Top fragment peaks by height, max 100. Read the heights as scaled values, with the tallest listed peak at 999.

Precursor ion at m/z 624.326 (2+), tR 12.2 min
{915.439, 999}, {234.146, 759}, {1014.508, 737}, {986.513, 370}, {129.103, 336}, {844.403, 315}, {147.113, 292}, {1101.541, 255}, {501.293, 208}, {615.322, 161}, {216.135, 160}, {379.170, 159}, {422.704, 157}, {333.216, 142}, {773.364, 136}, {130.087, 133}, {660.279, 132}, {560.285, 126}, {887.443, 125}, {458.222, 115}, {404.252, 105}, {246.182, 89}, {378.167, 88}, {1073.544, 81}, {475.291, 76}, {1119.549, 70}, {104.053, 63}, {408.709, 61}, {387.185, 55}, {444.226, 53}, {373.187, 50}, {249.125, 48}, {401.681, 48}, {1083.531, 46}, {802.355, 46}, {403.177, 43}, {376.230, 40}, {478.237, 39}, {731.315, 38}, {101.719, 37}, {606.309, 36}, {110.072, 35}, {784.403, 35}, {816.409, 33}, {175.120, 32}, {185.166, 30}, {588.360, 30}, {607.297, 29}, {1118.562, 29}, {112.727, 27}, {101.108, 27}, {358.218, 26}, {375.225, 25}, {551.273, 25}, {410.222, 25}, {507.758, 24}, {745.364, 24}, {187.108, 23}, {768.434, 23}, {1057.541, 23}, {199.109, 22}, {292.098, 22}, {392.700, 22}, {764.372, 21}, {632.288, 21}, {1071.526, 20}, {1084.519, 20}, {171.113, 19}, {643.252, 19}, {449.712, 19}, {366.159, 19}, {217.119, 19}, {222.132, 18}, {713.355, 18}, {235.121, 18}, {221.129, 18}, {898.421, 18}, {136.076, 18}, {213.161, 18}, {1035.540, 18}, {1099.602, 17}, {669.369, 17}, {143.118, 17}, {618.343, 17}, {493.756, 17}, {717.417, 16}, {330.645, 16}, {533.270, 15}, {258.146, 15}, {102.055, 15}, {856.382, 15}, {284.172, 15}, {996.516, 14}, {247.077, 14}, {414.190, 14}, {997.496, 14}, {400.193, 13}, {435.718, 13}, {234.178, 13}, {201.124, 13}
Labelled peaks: 101.108 is K immonium, 102.055 is E immonium, 104.053 is M immonium, 129.103 is y1-H2O, 130.087 is y1-NH3, 143.118 is int(AV-CO), 147.113 is y1, 171.113 is int(AV), 187.108 is int(VS), 216.135 is y2-H2O, 217.119 is y2-NH3, 234.146 is y2, 247.077 is b2, 258.146 is int(AVS), 330.645 is b5^2+, 333.216 is y3, 387.185 is b6^2+, 400.193 is int(DRQ), 403.177 is b3, 404.252 is y4, 414.190 is b7-NH3^2+, 422.704 is b7^2+, 449.712 is b8-NH3^2+, 458.222 is b8^2+, 475.291 is y5, 501.293 is y9^2+, 507.758 is b9^2+, 551.273 is b10^2+, 615.322 is p-H2O^2+, 632.288 is a5, 643.252 is b5-NH3, 660.279 is b5, 717.417 is y7, 773.364 is b6, 816.409 is a7, 844.403 is b7, 887.443 is a8, 898.421 is b8-NH3, 915.439 is b8, 986.513 is a9, 1014.508 is b9, 1073.544 is a10, 1083.531 is b10-H2O, 1084.519 is b10-NH3, 1101.541 is b10
Best match: MDRQEIAAVSK
Certainty: 0.99
Modified residues: none | Chemical formula: C51H90N16O18S | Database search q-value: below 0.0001 | Organism: Nitratidesulfovibrio vulgaris | Measured neutral mass: 1246.637 Da

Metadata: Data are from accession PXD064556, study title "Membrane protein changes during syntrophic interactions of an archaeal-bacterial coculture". Species listed for the study: Nitratidesulfovibrio vulgaris str. Hildenborough and Methanococcus maripaludis S2. Proteolysis: trypsin. Measured on Orbitrap Exploris 480 (HCD).